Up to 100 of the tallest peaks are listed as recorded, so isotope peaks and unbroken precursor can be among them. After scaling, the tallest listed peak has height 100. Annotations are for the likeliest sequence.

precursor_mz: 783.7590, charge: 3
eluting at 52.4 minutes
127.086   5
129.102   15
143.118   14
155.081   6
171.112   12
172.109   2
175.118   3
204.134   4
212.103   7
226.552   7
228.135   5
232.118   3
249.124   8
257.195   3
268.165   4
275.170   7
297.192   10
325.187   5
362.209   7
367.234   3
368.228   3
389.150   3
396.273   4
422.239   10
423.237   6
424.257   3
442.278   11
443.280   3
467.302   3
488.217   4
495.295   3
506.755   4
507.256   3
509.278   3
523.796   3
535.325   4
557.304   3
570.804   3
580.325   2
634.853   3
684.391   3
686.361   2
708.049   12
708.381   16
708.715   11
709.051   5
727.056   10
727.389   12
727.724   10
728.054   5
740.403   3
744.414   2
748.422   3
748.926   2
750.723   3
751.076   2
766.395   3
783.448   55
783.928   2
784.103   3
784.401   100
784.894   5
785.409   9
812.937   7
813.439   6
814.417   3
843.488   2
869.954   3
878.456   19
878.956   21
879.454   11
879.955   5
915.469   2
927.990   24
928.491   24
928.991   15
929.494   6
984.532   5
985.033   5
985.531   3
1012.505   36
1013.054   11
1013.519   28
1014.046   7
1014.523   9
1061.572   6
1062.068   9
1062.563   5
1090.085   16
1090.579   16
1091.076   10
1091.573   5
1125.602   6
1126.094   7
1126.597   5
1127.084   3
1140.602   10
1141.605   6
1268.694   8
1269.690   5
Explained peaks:
127.086: internal-GP-CO
143.118: a2
155.081: internal-GP
171.112: b2
175.118: y1
212.103: internal-GPG
228.135: b3
268.165: internal-PGL
297.192: a4
325.187: b4
367.234: internal-PGLV
389.150: internal-MEQ
442.278: y4
443.280: y4 M+1
467.302: a6
488.217: internal-VMEQ
495.295: b6
506.755: y9^2
507.256: y9^2 M+1
557.304: y5
570.804: y10^2
634.853: y11^2
684.391: y12^2
708.049: y19^3
708.381: y19^3 M+1
708.715: y19^3 M+2
709.051: y19^3 M+3
727.056: y20^3
727.389: y20^3 M+1
727.724: y20^3 M+2
728.054: y20^3 M+3
748.422: y13^2
748.926: y13^2 M+1
812.937: y14^2
813.439: y14^2 M+1
814.417: y7
869.954: y15-NH3^2
878.456: y15^2
878.956: y15^2 M+1
879.454: y15^2 M+2
879.955: y15^2 M+3
915.469: y8
927.990: y16^2
928.491: y16^2 M+1
928.991: y16^2 M+2
929.494: y16^2 M+3
984.532: y17^2
985.033: y17^2 M+1
985.531: y17^2 M+2
1012.505: y9
1013.054: y18^2
1061.572: y19^2
1062.068: y19^2 M+1
1062.563: y19^2 M+2
1090.085: y20^2
1090.579: y20^2 M+1
1091.076: y20^2 M+2
1091.573: y20^2 M+3
1125.602: y21^2
1126.094: y21^2 M+1
1126.597: y21^2 M+2
1140.602: y10
1141.605: y10 M+1
1268.694: y11
1269.690: y11 M+1
Best hit: VAGPGLVMEQVKKPTQEDLGPR
Posterior probability: 99%
Theoretical neutral mass: 2348.2522 Da; Explained intensity: 61%; Backbone bonds with an ion: 18 of 21; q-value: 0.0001; Source protein: Theronine dehydrogenase-like Zn-dependent dehydrogenase (Ferpe_1637, H9UDV2); Protein positions: 17-38; Protein's organism: Fervidobacterium pennivorans

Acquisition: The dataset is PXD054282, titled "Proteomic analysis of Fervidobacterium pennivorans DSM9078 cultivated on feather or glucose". Sample: Fervidobacterium pennivorans DSM 9078. Cleaved with trypsin. Spectrometer: Orbitrap Exploris 480.